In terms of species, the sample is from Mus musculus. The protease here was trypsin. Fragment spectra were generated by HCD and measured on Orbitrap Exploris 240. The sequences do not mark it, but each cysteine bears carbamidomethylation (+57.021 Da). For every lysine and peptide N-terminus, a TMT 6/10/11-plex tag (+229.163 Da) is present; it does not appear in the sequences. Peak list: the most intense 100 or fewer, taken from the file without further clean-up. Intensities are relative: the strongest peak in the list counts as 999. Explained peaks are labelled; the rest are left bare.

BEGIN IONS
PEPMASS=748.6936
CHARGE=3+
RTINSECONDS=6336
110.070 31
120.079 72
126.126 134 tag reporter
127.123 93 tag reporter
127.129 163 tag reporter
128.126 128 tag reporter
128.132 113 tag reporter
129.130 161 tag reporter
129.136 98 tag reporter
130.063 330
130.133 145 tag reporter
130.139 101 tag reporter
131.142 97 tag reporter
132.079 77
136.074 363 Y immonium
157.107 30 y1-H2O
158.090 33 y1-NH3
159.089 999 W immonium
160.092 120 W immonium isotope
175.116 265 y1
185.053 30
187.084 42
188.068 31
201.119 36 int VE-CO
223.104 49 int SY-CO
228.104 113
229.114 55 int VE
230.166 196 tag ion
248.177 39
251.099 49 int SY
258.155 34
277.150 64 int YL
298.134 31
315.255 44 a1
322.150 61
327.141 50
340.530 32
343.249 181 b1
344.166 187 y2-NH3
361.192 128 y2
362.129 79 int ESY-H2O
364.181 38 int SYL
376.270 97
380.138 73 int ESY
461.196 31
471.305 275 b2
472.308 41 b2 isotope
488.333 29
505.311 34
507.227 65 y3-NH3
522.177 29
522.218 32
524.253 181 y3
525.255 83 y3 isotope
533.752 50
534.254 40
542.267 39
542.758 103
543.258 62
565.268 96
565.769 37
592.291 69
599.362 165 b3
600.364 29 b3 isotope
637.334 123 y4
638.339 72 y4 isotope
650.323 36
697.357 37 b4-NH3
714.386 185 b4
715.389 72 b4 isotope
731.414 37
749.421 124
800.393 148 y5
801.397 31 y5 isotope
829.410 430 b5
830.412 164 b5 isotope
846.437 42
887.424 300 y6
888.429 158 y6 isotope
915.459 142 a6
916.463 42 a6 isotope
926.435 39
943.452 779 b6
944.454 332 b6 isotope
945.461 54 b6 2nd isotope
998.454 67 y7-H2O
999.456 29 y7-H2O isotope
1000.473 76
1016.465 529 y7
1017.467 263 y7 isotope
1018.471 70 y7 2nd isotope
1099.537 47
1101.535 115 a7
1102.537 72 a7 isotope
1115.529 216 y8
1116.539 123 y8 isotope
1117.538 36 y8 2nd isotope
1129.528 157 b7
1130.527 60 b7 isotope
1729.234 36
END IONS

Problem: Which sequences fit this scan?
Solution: LQQDDNWVESYLYWR
Reliability: very strong
Close rivals: none

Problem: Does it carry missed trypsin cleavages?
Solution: None present.

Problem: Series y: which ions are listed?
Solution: y1, y2, y3, y4, y5, y6, y7 and y8.